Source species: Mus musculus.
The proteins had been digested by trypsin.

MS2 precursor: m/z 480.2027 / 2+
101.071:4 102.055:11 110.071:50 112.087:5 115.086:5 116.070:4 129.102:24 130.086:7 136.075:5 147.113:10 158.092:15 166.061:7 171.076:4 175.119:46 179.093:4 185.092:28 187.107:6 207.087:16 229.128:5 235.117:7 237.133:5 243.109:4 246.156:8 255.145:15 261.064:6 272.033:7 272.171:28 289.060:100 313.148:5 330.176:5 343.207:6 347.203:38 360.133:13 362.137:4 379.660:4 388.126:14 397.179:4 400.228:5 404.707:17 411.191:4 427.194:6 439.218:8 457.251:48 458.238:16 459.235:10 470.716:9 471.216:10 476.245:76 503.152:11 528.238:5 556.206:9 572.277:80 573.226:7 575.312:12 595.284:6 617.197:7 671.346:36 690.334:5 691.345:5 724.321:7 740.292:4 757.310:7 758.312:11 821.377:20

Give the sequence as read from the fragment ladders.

Taking the precursor at m/z 480.2027 with its charge of 2+, we get a neutral mass of 958.391 Da.

y fragments, read from the C-terminus, starting with one water and one proton (19.018):
y1 175.119: +156.101 = R
y2 272.171: +97.052 = P
y3 343.207: +71.036 = A
y4 400.228: +57.021 = G
y5 457.251: +57.023 = G
y6 572.277: +115.026 = D
y7 671.346: +99.069 = V
What is left from the last y ion to MH+: 288.05 = a gap that this step does not resolve

We read the b series from the N-terminus, starting from a proton (1.007):
b(n) 289.060: +288.053 = a gap that this step does not resolve
b(n) 388.126: +99.066 = V
b(n) 503.152: +115.026 = D
b(n) 617.197: +114.045 = a mass that would fit N, or G + G
MH+ minus water minus the last b ion: 324.19 = a gap that this step does not resolve

The steps fix (288.053 Da)VDGGAPR, where a mass stands for residues that they leave open.

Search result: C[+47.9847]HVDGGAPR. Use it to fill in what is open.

288.053 = C[+47.9847]H (calculated 288.053)
Total: 958.393 Da calculated, 958.391 Da from the precursor.

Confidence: 90%
Peak identities: imm. H at 110.071 | imm. R-NH3 at 112.087 | y1-NH3 at 158.092 | y1 at 175.119 | y5 2+ at 229.128 | int. HV at 237.133 | y2-NH3 at 255.145 | a2 at 261.064 | y2 at 272.171 | b2 at 289.060 | y3 at 343.207 | a3 at 360.133 | b3 at 388.126 | y4 at 400.228 | y8 2+ at 404.707 | y5 at 457.251 | b4 at 503.152 | y6 at 572.277 | b6 at 617.197 | y7 at 671.346